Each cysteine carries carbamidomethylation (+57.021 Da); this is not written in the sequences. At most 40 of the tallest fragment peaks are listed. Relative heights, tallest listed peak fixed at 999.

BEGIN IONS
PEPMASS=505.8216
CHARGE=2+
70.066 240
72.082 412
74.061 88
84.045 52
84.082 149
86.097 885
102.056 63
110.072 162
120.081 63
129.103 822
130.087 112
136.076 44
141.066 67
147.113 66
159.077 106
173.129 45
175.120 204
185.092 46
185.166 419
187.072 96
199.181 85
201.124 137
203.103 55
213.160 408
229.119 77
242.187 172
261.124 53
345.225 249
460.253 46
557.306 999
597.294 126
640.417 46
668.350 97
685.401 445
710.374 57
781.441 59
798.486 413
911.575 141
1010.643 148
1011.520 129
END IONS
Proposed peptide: VLLKPDAVR (prob. 0.99)
Modifications: none
Formula: C46H83N13O12
Monoisotopic mass: 1009.6284 Da
Precursor mass error: +0.2 ppm
Share of listed intensity explained: 68%
Backbone bonds with an ion: 7 of 8
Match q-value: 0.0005
Source protein: Nucleoside diphosphate kinase (ndkA, A0ABY3Z679)
Protein positions: 7-15
Protein's organism: Streptomyces rimosus
Observed mass: 1009.629 Da
Residues whose order the peaks leave open: A7-V8
Ions assigned: imm. P 70.066, imm. V 72.082, imm. K-NH3 84.082, imm. L/I 86.097, internal DA-CO 159.077, y1 175.120, a2 185.166, internal DA 187.072, b2 213.160, internal LK 242.187, y3 345.225, y4 460.253, y5 557.306, y6 685.401, y7 798.486, y8 911.575, prec 1010.643

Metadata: Sampled organism(s): Streptomyces rimosus subsp. rimosus. Recorded for this sample: material: cells. The digesting enzyme was trypsin. Acquired on Q Exactive HF. The software merged each recognised isotope cluster into one peak at charge 1.